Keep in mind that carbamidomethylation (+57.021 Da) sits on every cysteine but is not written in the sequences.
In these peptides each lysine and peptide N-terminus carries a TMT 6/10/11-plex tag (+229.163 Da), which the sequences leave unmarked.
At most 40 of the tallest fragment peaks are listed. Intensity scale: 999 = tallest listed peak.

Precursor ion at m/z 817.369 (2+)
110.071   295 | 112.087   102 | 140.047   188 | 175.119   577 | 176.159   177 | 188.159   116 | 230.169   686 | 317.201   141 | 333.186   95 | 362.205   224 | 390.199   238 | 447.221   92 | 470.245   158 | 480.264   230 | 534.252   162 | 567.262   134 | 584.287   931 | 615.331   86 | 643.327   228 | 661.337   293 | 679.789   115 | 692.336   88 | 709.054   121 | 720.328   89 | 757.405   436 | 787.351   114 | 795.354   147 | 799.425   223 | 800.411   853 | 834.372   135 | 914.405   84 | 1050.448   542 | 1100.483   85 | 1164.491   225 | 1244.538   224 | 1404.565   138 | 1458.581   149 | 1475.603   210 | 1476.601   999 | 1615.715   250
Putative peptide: CGSWNTDNHGTR (confident)
Modifications: only the fixed ones | Elemental formula: C63[13C]4H101N22[15N]O23S | Matched intensity: 51% | Bonds covered: 10 of 11 | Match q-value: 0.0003 | Species: Nematostella vectensis | Order taken from the database: T6-D7
Fragment annotation:
110.071   295 imm H | 112.087   102 imm R-NH3 | 140.047   188 ? | 175.119   577 y1 | 176.159   177 ? | 188.159   116 ? | 230.169   686 intact tag | 317.201   141 ? | 333.186   95 y3 | 362.205   224 a1 | 390.199   238 b1 | 447.221   92 b2 | 470.245   158 y4 | 480.264   230 ? | 534.252   162 b3 | 567.262   134 y5-NH3 | 584.287   931 y5 | 615.331   86 ? | 643.327   228 ? | 661.337   293 ? | 679.789   115 b10++ | 692.336   88 a4 | 709.054   121 ? | 720.328   89 b4 | 757.405   436 ? | 787.351   114 ? | 795.354   147 ? | 799.425   223 ? | 800.411   853 ? | 834.372   135 b5 | 914.405   84 y8 | 1050.448   542 b7 | 1100.483   85 y9 | 1164.491   225 b8 | 1244.538   224 y11 | 1404.565   138 ? | 1458.581   149 ? | 1475.603   210 ? | 1476.601   999 ? | 1615.715   250 ?

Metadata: The sample derives from Nematostella vectensis. Sample conditions: material: decellularized mesoglea (extracellular matrix). The digestion used trypsin. Analysis was carried out on Q Exactive.